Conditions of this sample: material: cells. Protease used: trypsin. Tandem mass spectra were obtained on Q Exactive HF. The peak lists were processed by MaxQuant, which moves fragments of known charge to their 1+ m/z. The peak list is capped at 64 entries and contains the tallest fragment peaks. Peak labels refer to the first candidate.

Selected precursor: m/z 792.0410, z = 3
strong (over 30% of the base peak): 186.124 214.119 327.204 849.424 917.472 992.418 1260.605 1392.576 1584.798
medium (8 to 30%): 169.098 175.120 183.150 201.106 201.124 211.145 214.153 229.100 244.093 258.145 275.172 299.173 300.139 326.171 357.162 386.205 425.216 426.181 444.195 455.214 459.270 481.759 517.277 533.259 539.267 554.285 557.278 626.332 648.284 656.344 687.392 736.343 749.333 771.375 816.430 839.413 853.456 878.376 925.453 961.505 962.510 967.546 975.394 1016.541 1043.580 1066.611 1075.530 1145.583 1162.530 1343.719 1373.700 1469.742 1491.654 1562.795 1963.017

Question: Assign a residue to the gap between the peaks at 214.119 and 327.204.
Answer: Here the gap is 113.085, a match for leucine or isoleucine (L/I) with its residue mass of 113.084.

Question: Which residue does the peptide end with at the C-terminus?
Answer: K = lysine.

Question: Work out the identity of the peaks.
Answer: 186.124 [a2], 214.119 [b2], 258.145 [y2-NH3], 275.172 [y2], 300.139 [internal-PMA], 327.204 [b3], 357.162 [internal-PMAG], 386.205 [y3-H2O], 444.195 [internal-PMAGS], 533.259 [y4], 557.278 [internal-PMAGSI], 626.332 [b6], 648.284 [y5], 749.333 [y6], 878.376 [y7], 975.394 [y8-NH3], 992.418 [y8], 1162.530 [y10], 1392.576 [y12], 1491.654 [y13]

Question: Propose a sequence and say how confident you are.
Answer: NVLPMAGSIVDDGLNETDEEQK
Estimated confidence: almost certain
Also possible: n/a

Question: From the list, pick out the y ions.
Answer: y2, y4, y5, y6, y7, y8, y10, y12 and y13.

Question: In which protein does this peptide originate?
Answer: Aspartate-semialdehyde dehydrogenase (asd2, A0ABY3Z7M0), residues 204 to 225.

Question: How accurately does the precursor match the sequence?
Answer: Theory gives m/z 792.0408; the error is then +0.2 ppm.

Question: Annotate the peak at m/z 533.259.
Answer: m/z 533.259 = y4; the last 4 residues (EEQK), charge 1+.